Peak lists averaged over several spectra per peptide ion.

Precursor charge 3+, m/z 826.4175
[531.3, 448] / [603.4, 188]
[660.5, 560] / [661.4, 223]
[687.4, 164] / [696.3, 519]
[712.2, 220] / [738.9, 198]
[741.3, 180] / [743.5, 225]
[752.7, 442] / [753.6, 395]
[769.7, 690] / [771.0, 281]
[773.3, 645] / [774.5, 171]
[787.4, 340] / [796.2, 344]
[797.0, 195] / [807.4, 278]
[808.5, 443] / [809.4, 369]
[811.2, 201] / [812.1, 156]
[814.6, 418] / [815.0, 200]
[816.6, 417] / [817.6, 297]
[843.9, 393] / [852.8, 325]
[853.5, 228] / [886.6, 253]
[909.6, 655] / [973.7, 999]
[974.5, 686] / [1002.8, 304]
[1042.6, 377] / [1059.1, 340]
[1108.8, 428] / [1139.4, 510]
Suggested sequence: GAAGHGGGSSLSHEDALSLLEGLVSR (firm)
Elemental formula: C103H169N33O38; Monoisotopic mass: 2476.2306 Da; Bond coverage: 11 of 25
Fragment matches: 531.3 -> y5, 603.4 -> b14²⁺, 660.5 -> y6, 661.4 -> y6 isotope, 687.4 -> b16-H2O²⁺, 696.3 -> b16²⁺, 741.3 -> y22³⁺, 886.6 -> y8, 909.6 -> b20²⁺, 973.7 -> y9, 1002.8 -> b22²⁺, 1042.6 -> y21²⁺, 1059.1 -> b23²⁺, 1108.8 -> b24²⁺

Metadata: Taxon: Rattus norvegicus. Spectra were acquired by CID fragmentation. MS2 resolution: low (0.5 m/z tolerance).